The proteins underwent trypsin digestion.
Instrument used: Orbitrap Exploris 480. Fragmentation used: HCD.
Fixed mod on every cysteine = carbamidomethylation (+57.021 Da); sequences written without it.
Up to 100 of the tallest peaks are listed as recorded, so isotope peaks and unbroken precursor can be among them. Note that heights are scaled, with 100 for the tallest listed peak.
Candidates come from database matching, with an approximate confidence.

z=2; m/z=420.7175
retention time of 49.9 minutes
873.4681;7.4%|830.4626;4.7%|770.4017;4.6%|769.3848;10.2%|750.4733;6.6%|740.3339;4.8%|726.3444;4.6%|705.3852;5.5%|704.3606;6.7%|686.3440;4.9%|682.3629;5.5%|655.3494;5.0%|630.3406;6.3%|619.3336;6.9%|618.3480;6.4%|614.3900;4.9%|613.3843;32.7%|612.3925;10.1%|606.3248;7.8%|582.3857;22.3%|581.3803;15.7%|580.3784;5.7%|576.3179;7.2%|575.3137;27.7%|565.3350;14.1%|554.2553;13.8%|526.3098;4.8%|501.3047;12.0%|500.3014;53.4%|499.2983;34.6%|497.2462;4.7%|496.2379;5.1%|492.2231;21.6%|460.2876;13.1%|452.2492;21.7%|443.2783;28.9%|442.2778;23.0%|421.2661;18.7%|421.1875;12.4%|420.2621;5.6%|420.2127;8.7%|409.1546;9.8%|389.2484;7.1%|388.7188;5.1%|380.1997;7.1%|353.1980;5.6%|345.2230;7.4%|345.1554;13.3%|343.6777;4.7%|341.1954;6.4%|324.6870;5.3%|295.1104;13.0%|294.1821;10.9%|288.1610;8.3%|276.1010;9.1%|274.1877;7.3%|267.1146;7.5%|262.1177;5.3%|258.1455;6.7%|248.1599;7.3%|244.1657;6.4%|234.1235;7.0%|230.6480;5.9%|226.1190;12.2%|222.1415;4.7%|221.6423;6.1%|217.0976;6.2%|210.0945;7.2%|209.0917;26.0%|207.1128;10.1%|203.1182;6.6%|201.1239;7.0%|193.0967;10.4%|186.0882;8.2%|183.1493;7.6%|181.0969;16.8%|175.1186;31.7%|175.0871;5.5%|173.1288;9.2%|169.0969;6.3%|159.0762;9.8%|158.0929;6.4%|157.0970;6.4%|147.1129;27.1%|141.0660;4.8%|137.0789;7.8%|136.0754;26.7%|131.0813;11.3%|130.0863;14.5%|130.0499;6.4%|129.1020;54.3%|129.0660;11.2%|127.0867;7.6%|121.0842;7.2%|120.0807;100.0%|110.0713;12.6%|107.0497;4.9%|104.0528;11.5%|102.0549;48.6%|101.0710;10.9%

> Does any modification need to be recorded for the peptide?
Yes. Reportable: oxidation on M3.

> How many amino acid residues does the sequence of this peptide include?
8 residues.

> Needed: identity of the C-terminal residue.
Lysine [K].

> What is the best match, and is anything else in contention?
AGM(+15.99)IGFTK [high, 99%]

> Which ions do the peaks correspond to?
{"101.0710": "a_2+", "104.0528": "immonium M", "120.0807": "immonium F", "121.0842": "immonium F isotope", "129.0660": "b_2+", "129.1020": "y_1-H2O+", "130.0863": "y_1-NH3+", "147.1129": "y_1+", "248.1599": "y_2+", "276.1010": "b_3+", "388.7188": "precursor-CH4SO++", "452.2492": "y_4+", "565.3350": "y_5+", "769.3848": "y_7+"}
Probably co-isolated: M(+15.99)FNFEDANKK/3 at m/z 420.53, with b_2+ 295.1104, y_3+ 389.2484, b_3+ 409.1546, y_4+ 460.2876, y_5+ 575.3137, y_6+ 704.3606